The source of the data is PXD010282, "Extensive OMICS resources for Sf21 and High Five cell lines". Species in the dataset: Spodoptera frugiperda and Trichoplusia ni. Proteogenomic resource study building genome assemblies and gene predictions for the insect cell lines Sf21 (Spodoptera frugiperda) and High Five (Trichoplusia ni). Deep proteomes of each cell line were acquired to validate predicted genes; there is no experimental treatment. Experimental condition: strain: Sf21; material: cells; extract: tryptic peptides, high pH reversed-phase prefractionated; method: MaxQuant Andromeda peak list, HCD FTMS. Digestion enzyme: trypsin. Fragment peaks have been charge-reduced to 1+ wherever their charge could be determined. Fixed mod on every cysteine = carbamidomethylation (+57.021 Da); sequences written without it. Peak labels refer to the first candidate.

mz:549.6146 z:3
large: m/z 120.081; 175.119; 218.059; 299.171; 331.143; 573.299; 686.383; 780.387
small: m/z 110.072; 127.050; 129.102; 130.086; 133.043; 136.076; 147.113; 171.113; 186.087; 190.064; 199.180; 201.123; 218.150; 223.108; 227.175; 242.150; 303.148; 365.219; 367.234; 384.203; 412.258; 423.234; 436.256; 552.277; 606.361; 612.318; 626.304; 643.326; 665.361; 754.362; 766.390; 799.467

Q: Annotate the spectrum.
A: y1 (175.119), y3 (423.234), y4 (552.277), y5 (665.361), y6 (780.387), b3 (384.203), b5 (626.304), b6 (754.362), H immonium (110.072), F immonium (120.081)

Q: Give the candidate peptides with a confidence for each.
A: VFHNQQLDLETFR
Conf.: near certain, 99%
Close rivals: n/a

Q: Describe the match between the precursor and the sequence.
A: The expected m/z is 549.6144, making the error +0.4 ppm.

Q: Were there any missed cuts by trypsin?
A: No missed cleavages.

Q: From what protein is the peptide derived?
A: Bromodomain adjacent to zinc finger domain protein 1A (SFRICE_001954, A0A2H1VPS5, Spodoptera frugiperda), residues 401 to 413 (not unique: other genes encoding it, 1).